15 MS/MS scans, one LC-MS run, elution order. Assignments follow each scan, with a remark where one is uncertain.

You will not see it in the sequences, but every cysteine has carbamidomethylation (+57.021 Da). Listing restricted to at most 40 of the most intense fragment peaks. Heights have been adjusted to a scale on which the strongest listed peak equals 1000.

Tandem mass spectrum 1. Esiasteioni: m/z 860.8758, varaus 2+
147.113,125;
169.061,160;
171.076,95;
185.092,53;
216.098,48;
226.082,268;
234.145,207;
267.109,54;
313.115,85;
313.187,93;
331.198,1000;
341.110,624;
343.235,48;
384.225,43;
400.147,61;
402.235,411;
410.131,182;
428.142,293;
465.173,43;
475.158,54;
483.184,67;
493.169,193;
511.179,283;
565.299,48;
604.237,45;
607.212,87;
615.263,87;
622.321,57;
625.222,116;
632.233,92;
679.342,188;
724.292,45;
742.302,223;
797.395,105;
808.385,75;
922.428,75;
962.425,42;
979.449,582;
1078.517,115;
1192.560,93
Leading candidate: AN[-17.0265]GDSTNVGNEGGYAPSK
Probability: 0.75
Alternative assignments: none of these 0.25
Peak labels: y1 147.113, y2 234.145, y3 331.198, y4 402.235, y5 565.299, y6 622.321, y7 679.342, y8 808.385, y9 922.428, y10 979.449, y11 1078.517, y12 1192.560, b2 169.061, b3 226.082, b4 341.110, b5 428.142, b8 742.302, y3-H2O 313.187, y4-H2O 384.225, y10-NH3 962.425, b5-H2O 410.131, b6-H2O 511.179, b7-H2O 625.222, b8-H2O 724.292, a4 313.115, a5 400.147, internal PS 185.092, internal TN 216.098

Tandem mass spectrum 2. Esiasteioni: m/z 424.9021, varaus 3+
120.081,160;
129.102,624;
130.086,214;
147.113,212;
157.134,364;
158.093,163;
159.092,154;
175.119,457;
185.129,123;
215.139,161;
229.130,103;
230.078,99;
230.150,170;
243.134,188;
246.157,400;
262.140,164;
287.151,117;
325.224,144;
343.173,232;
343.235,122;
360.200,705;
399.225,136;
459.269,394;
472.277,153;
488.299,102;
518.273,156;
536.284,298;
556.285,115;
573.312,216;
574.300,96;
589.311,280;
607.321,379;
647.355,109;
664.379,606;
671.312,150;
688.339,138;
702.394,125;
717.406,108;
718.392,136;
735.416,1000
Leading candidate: TKLELN[+0.9840]NVNAR
Probability: 0.70
Alternative assignments: TKLELNN[+0.9840]VNAR 0.30
The peaks do not settle the modification site.
Protein match: Lipoprotein (HMPREF0397_1998, D5RFL3)
Peak labels (best match): y1 175.119, y2 246.157, y3 360.200, y4 459.269, y5 573.312, y6 688.339, b2 230.150, b3 343.235, b4 472.277, y1-NH3 158.093, y2-NH3 229.130, y3-NH3 343.173, y5-NH3 556.285, y6-NH3 671.312, b3-H2O 325.224

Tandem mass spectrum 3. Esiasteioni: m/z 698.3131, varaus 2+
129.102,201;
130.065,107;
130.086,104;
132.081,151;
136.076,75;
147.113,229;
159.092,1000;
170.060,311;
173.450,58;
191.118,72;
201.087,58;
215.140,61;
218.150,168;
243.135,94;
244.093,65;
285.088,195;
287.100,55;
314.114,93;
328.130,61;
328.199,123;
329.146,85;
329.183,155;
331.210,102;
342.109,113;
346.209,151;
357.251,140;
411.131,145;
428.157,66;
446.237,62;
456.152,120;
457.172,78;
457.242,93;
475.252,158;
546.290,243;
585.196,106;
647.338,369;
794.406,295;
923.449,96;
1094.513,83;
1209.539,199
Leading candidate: WN[+0.9840]GNEFTAEQAK
Probability: 0.99
Modified residues: deamidation on N2 | Protein match: Glutamate--tRNA ligase (gltX, Q8RDZ8)
Peak labels: y1 147.113, y2 218.150, y3 346.209, y4 475.252, y5 546.290, y6 647.338, y7 794.406, y8 923.449, y10 1094.513, y11 1209.539, y1-H2O 129.102, y1-NH3 130.086, y3-H2O 328.199, y3-NH3 329.183, y4-H2O 457.242, b2-NH3 285.088, b3-NH3 342.109, b4-NH3 456.152, b5-NH3 585.196, internal AE 201.087, internal NE 244.093, internal N[+0.9840]GN 287.100, internal AEQ 329.146, imm W 159.092

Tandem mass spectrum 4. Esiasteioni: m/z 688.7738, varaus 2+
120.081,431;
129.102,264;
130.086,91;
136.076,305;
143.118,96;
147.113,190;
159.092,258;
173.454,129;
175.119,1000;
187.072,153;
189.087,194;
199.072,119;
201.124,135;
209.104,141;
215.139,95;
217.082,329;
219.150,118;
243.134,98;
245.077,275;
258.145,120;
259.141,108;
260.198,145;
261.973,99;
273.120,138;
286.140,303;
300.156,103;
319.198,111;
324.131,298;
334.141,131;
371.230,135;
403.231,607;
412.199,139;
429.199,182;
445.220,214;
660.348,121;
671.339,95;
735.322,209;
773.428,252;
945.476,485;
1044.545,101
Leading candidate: AHDPWQYESED
Probability: 0.40
Alternative assignments: none of these 0.60
Peak labels: b2 209.104, b3 324.131, b6 735.322, y2-H2O 245.077, imm Y 136.076, imm W 159.092

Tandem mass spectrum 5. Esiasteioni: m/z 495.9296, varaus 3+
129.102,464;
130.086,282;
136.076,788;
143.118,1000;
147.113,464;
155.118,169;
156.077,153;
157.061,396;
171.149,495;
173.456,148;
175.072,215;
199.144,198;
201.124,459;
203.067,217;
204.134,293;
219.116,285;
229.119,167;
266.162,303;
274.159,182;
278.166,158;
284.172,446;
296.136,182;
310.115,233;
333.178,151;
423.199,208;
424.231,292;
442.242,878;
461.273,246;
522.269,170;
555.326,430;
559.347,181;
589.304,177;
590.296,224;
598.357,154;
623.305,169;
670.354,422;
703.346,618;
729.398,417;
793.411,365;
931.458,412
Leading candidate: SDMK[+14.0157]LGGLDLGTHK
Probability: 0.85
Alternative assignments: none of these 0.15
Modified residues: methylation on K4 | Protein match: Autotransporter domain-containing protein (HMPREF0397_1414, D5RDX9)
Peak labels: y1 147.113, y2 284.172, y4 442.242, y5 555.326, y5^2+ 278.166, y6 670.354, b2 203.067, b5 589.304, b7 703.346, b9 931.458, y1-H2O 129.102, y1-NH3 130.086, y2-H2O 266.162, y4-H2O 424.231, a2 175.072, internal GTH 296.136

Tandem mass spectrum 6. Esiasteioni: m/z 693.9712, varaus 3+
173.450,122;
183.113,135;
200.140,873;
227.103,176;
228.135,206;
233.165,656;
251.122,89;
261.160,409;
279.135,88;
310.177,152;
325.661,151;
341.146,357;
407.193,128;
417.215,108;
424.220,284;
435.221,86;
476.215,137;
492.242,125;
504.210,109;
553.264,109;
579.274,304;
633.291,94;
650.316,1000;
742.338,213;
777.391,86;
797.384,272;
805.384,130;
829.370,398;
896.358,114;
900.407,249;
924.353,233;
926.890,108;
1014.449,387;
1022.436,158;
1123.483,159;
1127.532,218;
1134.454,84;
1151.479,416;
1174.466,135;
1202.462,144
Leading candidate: NIYREECGEMFPENYK isolated at M+1
Probability: 0.99
Modified residues: only the fixed ones | Protein match: Pyruvate, phosphate dikinase (ppdK, D5RDT8)
Peak labels: y2 310.177, y3 424.220, y4 553.264, y5 650.316, y5^2+ 325.661, y6 797.384, b2 228.135, b6 805.384, b8 1022.436, b9 1151.479, y3-NH3 407.193, y5-NH3 633.291, b9-NH3 1134.454, a2 200.140, a6 777.391, a9 1123.483, internal PE 227.103, internal PEN 341.146, internal PENY 504.210

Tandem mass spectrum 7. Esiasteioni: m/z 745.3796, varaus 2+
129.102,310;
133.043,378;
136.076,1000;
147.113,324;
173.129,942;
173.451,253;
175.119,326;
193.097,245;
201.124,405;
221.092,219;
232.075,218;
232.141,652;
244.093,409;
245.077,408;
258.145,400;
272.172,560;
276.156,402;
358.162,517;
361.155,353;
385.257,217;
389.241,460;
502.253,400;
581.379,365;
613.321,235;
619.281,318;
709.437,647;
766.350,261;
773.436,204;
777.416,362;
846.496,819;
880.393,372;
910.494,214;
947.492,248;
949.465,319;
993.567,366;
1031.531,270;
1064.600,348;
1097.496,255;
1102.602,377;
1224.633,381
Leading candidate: SICAFHQM[+15.9949]ILPR isolated at M+1
Probability: 0.99
Modified residues: oxidation on M8 | Protein match: Glutaconyl-CoA decarboxylase subunit alpha (gcdA, D5RC23)
Peak labels: y1 175.119, y2 272.172, y3 385.257, y6 773.436, y7 910.494, b2 201.124, b3 361.155, y5-CH4SO 581.379, y6-CH4SO 709.437, y7-CH4SO 846.496, y8-CH4SO 993.567, y9-CH4SO 1064.600, y10-CH4SO 1224.633, a2 173.129, imm C(cam) 133.043

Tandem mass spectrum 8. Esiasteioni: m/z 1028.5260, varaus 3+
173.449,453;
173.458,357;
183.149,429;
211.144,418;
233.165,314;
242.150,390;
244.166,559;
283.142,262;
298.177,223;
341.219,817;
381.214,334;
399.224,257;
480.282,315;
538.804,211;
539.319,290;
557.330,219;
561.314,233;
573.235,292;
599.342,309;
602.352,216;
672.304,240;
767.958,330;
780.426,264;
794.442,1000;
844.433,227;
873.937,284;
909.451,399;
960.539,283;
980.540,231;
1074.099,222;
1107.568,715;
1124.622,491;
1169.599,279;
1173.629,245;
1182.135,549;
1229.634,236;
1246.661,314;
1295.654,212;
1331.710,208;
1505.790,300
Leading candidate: GSNYGLEN[+0.9840]TLNQQEPIVQIELGASVRPR
Probability: 0.90
Modified residues: deamidation on N8 | Protein match: Autotransporter beta-domain protein (HMPREF0397_1283, D5RDJ8)
Peak labels: y14^2+ 767.958, y17^2+ 960.539, y19^2+ 1074.099, y20^2+ 1124.622, y21^2+ 1182.135, y22^2+ 1246.661, y24^2+ 1331.710, y21-NH3^2+ 1173.629

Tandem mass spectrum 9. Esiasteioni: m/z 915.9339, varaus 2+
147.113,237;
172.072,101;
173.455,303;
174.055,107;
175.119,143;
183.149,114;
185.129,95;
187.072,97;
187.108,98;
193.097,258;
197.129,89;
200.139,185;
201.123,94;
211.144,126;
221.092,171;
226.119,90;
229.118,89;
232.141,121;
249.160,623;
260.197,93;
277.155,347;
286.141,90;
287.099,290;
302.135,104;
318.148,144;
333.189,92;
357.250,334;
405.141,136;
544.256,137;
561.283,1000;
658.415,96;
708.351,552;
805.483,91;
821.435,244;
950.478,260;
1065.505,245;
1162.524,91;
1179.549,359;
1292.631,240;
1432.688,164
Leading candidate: GYLGM[+15.9949]LNDEIFPMTGR isolated at M+1
Probability: 0.99
Modified residues: oxidation on M5 | Protein match: ATP-dependent 6-phosphofructokinase (pfkA, Q8RG98)
Peak labels: y1 175.119, y2 232.141, y3 333.189, y5 561.283, y6 708.351, y7 821.435, y8 950.478, y9 1065.505, y10 1179.549, y11 1292.631, b2 221.092, y5-NH3 544.256, y10-NH3 1162.524, y13-CH4SO 1432.688, a2 193.097, internal YL-CO 249.160, internal YL 277.155, internal LGM[+15.9949] 318.148

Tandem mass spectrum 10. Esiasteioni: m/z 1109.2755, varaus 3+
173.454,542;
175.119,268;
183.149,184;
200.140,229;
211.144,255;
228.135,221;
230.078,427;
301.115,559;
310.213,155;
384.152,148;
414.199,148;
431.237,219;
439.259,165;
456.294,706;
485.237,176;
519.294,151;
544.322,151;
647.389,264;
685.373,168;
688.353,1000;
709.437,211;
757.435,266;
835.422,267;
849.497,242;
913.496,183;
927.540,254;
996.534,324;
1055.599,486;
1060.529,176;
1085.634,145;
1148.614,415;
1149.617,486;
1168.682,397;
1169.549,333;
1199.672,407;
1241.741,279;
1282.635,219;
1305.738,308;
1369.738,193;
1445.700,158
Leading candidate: KYNLKPLVEIVATGTGGVDPLIMGM[+15.9949]GPVPAIR isolated at M+3
Probability: 0.55
Alternative assignments: none of these 0.45
Peak labels: y1 175.119, y4 456.294, y7 709.437, y9 913.496, b4 519.294, b5 647.389, b9 1085.634, y9-CH4SO 849.497

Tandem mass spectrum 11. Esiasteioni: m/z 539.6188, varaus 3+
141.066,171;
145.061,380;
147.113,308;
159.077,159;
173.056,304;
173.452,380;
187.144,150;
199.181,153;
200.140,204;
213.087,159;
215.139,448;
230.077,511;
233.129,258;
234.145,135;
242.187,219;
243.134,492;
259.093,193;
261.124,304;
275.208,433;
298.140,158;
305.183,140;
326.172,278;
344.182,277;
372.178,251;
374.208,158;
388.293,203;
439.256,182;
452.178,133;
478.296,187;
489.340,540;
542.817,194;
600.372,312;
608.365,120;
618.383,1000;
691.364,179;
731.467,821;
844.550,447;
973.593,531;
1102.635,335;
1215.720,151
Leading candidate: DGNN[+0.9840]LEELIETLKK
Probability: 0.50
Alternative assignments: DGN[+0.9840]NLEELIETLKK 0.45
The peaks do not settle the modification site.
Protein match: 1-deoxy-D-xylulose-5-phosphate synthase (FN1464, Q8R606)
Peak labels (best match): y1 147.113, y2 275.208, y3 388.293, y4 489.340, y5 618.383, y6 731.467, y7 844.550, y8 973.593, y9 1102.635, y10 1215.720, y10^2+ 608.365, b2 173.056, y5-H2O 600.372, y8-H2O^2+ 478.296, y9-H2O^2+ 542.817, a2 145.061, internal TL-CO 187.144, internal TL 215.139, internal NN[+0.9840] 230.077, internal LK 242.187, internal LE 243.134, internal EE 259.093, internal IET-H2O 326.172, internal IET 344.182, internal LEE 372.178

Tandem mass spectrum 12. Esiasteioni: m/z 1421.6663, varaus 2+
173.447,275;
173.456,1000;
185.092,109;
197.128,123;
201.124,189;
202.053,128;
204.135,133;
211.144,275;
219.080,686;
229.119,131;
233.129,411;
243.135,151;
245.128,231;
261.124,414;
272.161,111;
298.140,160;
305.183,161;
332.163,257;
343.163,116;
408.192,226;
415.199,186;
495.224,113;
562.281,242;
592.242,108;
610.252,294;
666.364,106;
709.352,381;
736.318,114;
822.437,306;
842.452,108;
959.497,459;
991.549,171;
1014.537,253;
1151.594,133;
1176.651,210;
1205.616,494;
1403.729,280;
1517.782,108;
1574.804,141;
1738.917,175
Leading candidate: AM[+15.9949]LPYFSDYYGNPFSLHLFGAETGK isolated at M+1
Probability: 0.90
Modified residues: oxidation on M2 | Protein match: Cysteine desulfurase (nifS, D5RE20)
Peak labels: y2 204.135, y3 305.183, y6 562.281, y7 709.352, y8 822.437, y9 959.497, y13 1403.729, y14 1517.782, y15 1574.804, b2 219.080, b3 332.163, internal PYF 408.192, internal PYFS 495.224, internal PYFSD 610.252

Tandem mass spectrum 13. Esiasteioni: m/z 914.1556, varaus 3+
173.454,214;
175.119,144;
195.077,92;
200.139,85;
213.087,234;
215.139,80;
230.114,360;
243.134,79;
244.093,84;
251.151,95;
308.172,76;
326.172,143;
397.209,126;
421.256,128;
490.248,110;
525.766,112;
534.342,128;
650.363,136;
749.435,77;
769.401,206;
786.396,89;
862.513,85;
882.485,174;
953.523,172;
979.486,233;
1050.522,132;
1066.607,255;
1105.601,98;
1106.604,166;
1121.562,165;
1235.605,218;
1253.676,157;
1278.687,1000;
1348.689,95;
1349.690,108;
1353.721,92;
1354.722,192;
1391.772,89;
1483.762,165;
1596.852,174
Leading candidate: IHGIISN[+0.9840]GGEAANIIPDLAIANFYVR isolated at M+1
Probability: 0.90
Modified residues: deamidation on N7 | Protein match: Peptidase M20 domain-containing protein 2 (amaA, D5RD34)
Peak labels: y1 175.119, y6 769.401, y7 882.485, y8 953.523, y9 1066.607, y11 1278.687, y12 1391.772, b2 251.151, b3 308.172, b4 421.256, b5 534.342, b10 979.486, b10^2+ 490.248, b11 1050.522, b11^2+ 525.766, b12 1121.562, b13 1235.605, b14 1348.689, internal PD 213.087, internal GGE 244.093, internal IPD 326.172, internal PDLA 397.209, b14 M+1 1349.690

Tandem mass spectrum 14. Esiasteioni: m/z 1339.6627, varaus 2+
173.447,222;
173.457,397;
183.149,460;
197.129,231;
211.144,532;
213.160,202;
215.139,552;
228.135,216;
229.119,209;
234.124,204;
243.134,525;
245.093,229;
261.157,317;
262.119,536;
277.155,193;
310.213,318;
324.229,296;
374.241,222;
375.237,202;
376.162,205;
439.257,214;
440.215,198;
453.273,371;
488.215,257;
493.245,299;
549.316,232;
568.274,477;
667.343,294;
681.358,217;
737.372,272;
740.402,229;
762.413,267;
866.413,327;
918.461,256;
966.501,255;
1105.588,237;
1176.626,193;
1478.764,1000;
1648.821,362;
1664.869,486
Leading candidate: LGEGTGAVLACPIIDCAIEMINTMK isolated at M+1
Probability: 0.60
Alternative assignments: none of these 0.40
Peak labels: y4 493.245, y6 737.372, y7 866.413, y14 1648.821, b5-H2O 440.215, b7-H2O 568.274, b8-H2O 667.343

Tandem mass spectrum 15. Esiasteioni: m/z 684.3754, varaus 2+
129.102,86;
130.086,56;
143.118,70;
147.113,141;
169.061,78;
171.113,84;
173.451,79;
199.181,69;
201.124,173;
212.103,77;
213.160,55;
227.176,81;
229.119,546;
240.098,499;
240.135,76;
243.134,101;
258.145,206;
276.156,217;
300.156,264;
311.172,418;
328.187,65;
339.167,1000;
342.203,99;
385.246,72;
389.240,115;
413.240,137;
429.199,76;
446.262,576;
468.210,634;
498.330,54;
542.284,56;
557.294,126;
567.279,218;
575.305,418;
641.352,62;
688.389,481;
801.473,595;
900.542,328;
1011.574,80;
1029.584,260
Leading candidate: AN[-17.0265]AVEVLLEGLEK
Probability: 0.70
Alternative assignments: none of these 0.30
Peak labels: y1 147.113, y2 276.156, y3 389.240, y4 446.262, y5 575.305, y6 688.389, y7 801.473, y8 900.542, y9 1029.584, b2 169.061, b3 240.098, b4 339.167, b5 468.210, b6 567.279, y1-H2O 129.102, y1-NH3 130.086, y2-H2O 258.145, y5-H2O 557.294, y9-H2O 1011.574, a3 212.103, a4 311.172, internal AV-CO 143.118, internal AV 171.113, internal LL-CO 199.181, internal VE-CO 201.124, internal VL 213.160, internal LL 227.176, internal VE 229.119, internal LE 243.134, internal AVE 300.156, internal VEV 328.187, internal EVL 342.203, internal LLEG 413.240, internal EGLE 429.199

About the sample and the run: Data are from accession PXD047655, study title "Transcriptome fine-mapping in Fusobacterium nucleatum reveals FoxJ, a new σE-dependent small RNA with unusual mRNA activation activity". The biological material was derived from Fusobacterium nucleatum subsp. nucleatum ATCC 23726. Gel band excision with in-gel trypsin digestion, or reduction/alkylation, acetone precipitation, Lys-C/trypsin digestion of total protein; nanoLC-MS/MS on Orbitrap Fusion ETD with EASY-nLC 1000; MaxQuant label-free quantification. Conditions of this sample: strain: ATCC 23726; material: cells; genome: NZ_CP028109.1. The digesting enzyme was trypsin. The measurements used Orbitrap Fusion as the mass spectrometer and HCD for fragmentation.